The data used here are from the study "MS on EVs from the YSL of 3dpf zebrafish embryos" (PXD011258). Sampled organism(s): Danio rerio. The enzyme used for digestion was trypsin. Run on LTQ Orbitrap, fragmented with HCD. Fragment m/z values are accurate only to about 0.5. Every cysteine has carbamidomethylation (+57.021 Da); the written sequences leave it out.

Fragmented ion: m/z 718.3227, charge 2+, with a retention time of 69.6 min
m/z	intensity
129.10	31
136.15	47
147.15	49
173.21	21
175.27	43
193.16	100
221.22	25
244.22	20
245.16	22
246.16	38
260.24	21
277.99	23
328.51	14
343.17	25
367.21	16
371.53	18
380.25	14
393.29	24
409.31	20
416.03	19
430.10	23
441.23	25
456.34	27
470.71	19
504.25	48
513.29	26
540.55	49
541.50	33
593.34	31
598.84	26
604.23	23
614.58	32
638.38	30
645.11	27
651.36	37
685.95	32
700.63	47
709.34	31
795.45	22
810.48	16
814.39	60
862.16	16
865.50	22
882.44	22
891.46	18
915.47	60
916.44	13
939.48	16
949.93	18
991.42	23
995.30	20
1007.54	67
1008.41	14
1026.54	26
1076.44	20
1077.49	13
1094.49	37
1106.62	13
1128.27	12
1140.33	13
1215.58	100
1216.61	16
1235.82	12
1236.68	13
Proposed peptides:
1. GYGDQTYFDEIK - confident, 99%
Elemental formula: C65H90N14O23
Theoretical neutral mass: 1434.6303 Da
Error: +0.4 ppm
Explained intensity: 40%
Bonds covered: 9 of 11
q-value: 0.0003
Source protein: Transcription elongation factor SPT6 (supt6h, Q8UVK2)
Residues: 670-681
Taxon: Danio rerio
Residues the ladder does not order: G1-Y2, D9-E10
Ions assigned: {"1215.58": "y10", "193.16": "a2", "915.47": "y7", "814.39": "y6", "147.15": "y1", "504.25": "y4", "136.15": "imm(Y)", "651.36": "y5", "129.10": "y1-H2O", "709.34": "prec-H2O^2+", "1026.54": "y8-NH3", "221.22": "b2", "393.29": "b4", "604.23": "b6-H2O", "277.99": "b3", "260.24": "y2", "1216.61": "y10 M+1", "916.44": "y7 M+1"}